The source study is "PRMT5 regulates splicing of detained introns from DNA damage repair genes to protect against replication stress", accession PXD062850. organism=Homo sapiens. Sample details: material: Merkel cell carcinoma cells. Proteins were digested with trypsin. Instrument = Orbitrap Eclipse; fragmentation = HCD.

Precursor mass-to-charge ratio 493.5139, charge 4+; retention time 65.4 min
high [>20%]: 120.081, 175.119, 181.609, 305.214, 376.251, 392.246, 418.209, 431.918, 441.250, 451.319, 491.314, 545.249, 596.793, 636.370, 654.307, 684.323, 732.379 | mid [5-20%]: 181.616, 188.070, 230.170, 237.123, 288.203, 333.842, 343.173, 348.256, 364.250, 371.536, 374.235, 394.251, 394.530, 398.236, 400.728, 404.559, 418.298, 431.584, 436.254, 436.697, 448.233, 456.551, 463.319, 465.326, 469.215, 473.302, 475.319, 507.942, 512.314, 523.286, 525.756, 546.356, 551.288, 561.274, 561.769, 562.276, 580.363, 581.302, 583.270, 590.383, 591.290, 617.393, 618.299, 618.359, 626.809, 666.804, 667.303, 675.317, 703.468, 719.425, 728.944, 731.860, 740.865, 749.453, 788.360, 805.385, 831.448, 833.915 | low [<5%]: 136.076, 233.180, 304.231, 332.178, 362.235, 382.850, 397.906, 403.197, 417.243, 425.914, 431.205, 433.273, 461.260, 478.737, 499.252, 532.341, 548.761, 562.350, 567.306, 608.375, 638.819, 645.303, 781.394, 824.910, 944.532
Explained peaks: -
Peptide matches: not identified